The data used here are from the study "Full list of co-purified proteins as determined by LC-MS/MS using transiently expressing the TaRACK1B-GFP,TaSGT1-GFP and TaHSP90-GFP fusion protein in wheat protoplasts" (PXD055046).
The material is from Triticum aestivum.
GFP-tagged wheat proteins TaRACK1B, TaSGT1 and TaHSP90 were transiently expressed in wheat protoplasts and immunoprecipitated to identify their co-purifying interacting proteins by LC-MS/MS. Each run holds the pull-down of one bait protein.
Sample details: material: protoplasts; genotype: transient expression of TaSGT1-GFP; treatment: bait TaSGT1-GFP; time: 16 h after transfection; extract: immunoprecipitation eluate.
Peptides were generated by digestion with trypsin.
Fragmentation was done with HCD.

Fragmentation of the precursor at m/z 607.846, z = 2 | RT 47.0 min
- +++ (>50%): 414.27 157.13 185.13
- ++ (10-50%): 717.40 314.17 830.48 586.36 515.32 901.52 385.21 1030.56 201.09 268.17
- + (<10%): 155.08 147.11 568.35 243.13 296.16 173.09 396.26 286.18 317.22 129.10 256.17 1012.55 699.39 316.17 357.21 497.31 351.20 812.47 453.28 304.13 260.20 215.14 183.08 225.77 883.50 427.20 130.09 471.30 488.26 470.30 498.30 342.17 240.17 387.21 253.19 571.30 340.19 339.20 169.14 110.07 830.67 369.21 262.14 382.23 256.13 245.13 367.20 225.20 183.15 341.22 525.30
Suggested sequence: ALEALMATPGLK
P(correct): 99%
Close rivals: none close
Elemental formula: C54H95N13O16S | Theoretical neutral mass: 1213.6740 Da | Explained intensity: 91% | Cleavages seen: 10 of 11
Peak labels:
y1: 147.11
y2: 260.20
y3: 317.22
y4: 414.27
y5: 515.32
y6: 586.36
y7: 717.40
y8: 830.48
y9: 901.52
y10: 1030.56
b2: 185.13
b3: 314.17
b4: 385.21
y1-H2O: 129.10
y1-NH3: 130.09
y4-H2O: 396.26
y5-H2O: 497.31
y6-H2O: 568.35
y7-H2O: 699.39
y8-H2O: 812.47
y9-H2O: 883.50
y10-H2O: 1012.55
b3-H2O: 296.16
b4-H2O: 367.20
a2: 157.13
a3: 286.18
a4: 357.21
PG internal: 155.08
AT internal: 173.09
EA-H2O internal: 183.08
EA internal: 201.09
LE-CO internal: 215.14
LE internal: 243.13
LM internal: 245.13
PGL internal: 268.17
MAT internal: 304.13
ALM internal: 316.17
TPGL internal: 369.21
ALMA internal: 387.21